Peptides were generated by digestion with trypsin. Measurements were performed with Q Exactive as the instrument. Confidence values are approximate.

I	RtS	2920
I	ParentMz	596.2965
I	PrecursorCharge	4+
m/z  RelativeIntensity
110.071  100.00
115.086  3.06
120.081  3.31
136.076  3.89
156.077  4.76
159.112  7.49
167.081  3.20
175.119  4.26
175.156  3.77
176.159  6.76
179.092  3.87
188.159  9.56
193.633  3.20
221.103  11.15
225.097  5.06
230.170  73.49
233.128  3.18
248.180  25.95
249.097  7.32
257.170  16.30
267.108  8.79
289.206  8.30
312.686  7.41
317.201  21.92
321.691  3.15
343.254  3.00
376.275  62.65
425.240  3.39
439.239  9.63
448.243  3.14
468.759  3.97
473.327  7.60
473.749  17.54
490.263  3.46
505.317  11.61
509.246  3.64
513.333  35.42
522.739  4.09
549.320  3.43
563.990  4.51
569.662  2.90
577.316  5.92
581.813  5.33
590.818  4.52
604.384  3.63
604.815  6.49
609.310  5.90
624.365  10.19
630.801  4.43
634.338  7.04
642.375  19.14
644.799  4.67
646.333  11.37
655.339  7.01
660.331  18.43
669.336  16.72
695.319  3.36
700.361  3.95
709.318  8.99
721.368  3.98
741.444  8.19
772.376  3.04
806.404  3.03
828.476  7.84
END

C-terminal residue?
The residue is lysine (K).

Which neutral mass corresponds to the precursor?
It is 2381.157 Da, since (m/z − 1.00728) × 4 gives that value.

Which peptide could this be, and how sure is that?
(tmt)-SPYGSRS(ph)PFEHSVEHK(tmt)
Estimated probability: 99%

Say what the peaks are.
y1 376.275 | y2 513.333 | y2(2+) 257.170 | y3 642.375 | y3(2+) 321.691 | y4 741.444 | y5 828.476 | b1 317.201 | b3 577.316 | b4 634.338 | b5 721.368 | b6(2+) 439.239 | b7(2+) 522.739 | b9(2+) 644.799 | b10(2+) 709.318 | y3-18 624.365 | y3-18(2+) 312.686 | b7-98(2+) 473.749 | b10-98(2+) 660.331 | b12-98(2+) 772.376 | a1 289.206 | a3 549.320 | int(HS) 225.097 | int(EH-18) 249.097 | int(EH) 267.108 | immonium H 110.071 | immonium F 120.081 | immonium Y 136.076 | intact tag 230.170

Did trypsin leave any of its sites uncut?
Cleavage was missed after R6, for a total of 1.

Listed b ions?
b1, b3, b4, b5, b6, b7, b9 and b10.

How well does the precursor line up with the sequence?
From the calculated m/z, 596.2966, an error of -0.1 ppm follows.

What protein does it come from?
Chromodomain-helicase-DNA-binding protein 1 (CHD1, O14646), residues 1683 to 1698.